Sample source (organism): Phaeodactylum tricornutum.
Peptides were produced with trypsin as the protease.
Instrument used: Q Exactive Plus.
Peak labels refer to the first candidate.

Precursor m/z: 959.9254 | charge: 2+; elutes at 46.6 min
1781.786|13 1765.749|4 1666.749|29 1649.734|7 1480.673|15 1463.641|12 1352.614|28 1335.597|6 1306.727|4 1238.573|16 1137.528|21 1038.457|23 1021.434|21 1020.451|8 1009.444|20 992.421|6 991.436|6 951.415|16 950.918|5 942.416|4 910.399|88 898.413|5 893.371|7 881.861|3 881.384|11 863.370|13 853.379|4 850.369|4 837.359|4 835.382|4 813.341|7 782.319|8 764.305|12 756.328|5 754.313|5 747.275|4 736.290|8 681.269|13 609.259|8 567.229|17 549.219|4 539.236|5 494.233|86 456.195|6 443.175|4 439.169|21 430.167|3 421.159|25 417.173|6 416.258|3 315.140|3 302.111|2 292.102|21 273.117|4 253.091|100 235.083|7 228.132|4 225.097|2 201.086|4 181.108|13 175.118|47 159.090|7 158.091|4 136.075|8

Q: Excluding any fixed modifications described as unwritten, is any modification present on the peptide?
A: Negative.

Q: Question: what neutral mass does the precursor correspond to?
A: 1917.836 Da, calculated as (m/z − 1.00728) × 2.

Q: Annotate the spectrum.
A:
| m/z | ion |
|---|---|
| 253.09 | b2 |
| 910.40 | y8 |
| 494.23 | y4 |
| 175.12 | y1 |
| 1666.75 | y14 |
| 1352.61 | y12 |
| 421.16 | b3-H2O |
| 1038.46 | y9 |
| 439.17 | b3 |
| 1137.53 | y10 |
| 1021.43 | y9-NH3 |
| 1009.44 | b8 |
| 567.23 | b4 |
| 1238.57 | y11 |
| 951.42 | prec-NH3 2+ |
| 1480.67 | y13 |
| 681.27 | b5 |
| 1781.79 | y15 |
| 863.37 | b7-H2O |
| 764.31 | b6-H2O |
| 1463.64 | y13-NH3 |
| 881.38 | b7 |
| 782.32 | b6 |
| 609.26 | y5 |
| 1020.45 | y9-H2O |
| 813.34 | y7 |
| 1649.73 | y14-NH3 |
| 893.37 | y8-NH3 |
| 235.08 | b2-H2O |
| 159.09 | imm. W |
| 992.42 | b8-NH3 |
| 1335.60 | y12-NH3 |
| 991.44 | b8-H2O |
| 417.17 | int PGFD |
| 950.92 | prec-H2O 2+ |
| 539.24 | a4 |
| 756.33 | y6 |
| 158.09 | y1-NH3 |
| 549.22 | b4-H2O |
| 228.13 | int VQ |
| 273.12 | y2-NH3 |
| 315.14 | int WQ |
| 430.17 | int DWQ |
| 225.10 | a2 |
| 302.11 | int DW |

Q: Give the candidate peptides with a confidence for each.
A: HDWQNTVQPGFDGFDR
Probability correct: 0.99
Close rivals: n/a